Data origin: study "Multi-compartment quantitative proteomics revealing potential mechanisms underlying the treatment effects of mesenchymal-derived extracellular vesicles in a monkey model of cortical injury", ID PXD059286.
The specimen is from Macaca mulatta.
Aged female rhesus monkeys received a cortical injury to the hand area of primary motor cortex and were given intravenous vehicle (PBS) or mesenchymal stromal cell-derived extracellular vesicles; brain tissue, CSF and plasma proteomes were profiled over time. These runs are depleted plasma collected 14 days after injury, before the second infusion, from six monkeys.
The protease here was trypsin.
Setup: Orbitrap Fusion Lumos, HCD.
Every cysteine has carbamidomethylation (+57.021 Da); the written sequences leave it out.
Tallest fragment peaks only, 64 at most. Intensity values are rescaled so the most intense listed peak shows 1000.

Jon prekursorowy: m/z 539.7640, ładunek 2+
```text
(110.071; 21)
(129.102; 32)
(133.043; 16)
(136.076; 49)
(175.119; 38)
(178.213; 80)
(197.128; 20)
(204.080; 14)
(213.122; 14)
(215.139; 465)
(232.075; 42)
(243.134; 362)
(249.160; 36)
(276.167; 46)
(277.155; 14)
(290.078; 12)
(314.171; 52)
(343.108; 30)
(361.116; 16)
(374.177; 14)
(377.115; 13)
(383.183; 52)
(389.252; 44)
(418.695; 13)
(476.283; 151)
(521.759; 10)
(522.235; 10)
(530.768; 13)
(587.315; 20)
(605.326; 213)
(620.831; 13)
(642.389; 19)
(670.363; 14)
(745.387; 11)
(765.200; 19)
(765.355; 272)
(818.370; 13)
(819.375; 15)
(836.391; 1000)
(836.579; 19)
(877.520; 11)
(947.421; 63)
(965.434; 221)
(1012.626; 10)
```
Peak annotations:
175.119 → y1 +R
276.167 → y2 +T
389.252 → y3 +L
476.283 → y4 +S
605.326 → y5 +E
765.355 → y6 +C
383.183 → y6^2+
836.391 → y7 +A
418.695 → y7^2+
965.434 → y8 +E
243.134 → b2 +LE
314.171 → b3 +A
587.315 → y5-H2O
374.177 → y6-H2O^2+
819.375 → y7-NH3
947.421 → y8-H2O
215.139 → a2
204.080 → internal-AC-CO
232.075 → internal-AC
290.078 → internal-CE
343.108 → internal-EAC-H2O
361.116 → internal-EAC
377.115 → internal-CES
133.043 → C(cam) immonium
Candidates, best first:
1) LEACESLTR, 0.99
PTMs: only the fixed ones | Monoisotopic mass: 1077.5125 Da | Precursor mass error: +0.9 ppm | Matched intensity: 88% | Bonds covered: 8 of 8 | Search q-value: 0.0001 | Species: Macaca mulatta | Order not shown by the fragments: none